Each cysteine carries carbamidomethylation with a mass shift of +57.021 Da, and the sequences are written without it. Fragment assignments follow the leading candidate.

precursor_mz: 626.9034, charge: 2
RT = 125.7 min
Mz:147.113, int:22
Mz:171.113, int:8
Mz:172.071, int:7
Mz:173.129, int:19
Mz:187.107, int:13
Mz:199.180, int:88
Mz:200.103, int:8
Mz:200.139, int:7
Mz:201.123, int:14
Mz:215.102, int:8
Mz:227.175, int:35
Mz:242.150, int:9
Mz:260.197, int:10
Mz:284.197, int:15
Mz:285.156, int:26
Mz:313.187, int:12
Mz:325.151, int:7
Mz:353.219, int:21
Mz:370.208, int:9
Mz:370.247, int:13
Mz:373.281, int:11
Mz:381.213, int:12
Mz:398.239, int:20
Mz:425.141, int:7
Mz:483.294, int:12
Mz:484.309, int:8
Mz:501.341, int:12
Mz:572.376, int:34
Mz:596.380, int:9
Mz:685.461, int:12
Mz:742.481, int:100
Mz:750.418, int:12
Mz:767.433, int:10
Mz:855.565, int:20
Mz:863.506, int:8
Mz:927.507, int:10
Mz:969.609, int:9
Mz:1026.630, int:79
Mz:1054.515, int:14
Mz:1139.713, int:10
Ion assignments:
147.113,y1
260.197,y2
373.281,y3
501.341,y4
572.376,y5
685.461,y6
742.481,y7
855.565,y8
969.609,y9
1026.630,y10
1139.713,y11
227.175,b2
284.197,b3
398.239,b4
484.309,y4-17
381.213,b4-17
863.506,b9-17
199.180,a2
370.247,a4
171.113,internal LG
172.071,internal GN
200.103,internal AQ
242.150,internal QL
285.156,internal LGN
313.187,internal IAQ
370.208,internal GIAQ
Leading candidate: LLGNIGIAQLIK
Chance of being right: 98%
Other candidates: none
Chemical formula: C58H105N15O15
Theoretical neutral mass: 1251.7915 Da
Precursor mass error: +0.6 ppm
Share of listed intensity explained: 79%
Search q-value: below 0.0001
Protein's organism: Bdellovibrio bacteriovorus
Observed mass: 1251.792 Da

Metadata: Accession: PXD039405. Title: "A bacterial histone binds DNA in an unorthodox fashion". Recorded for this sample: organism: Bdellovibrio bacteriovorus; material: cells; extract: whole cell extract; method: Q Exactive, HCD, 120 min gradient. Enzyme: trypsin. Fragment ions were generated by HCD.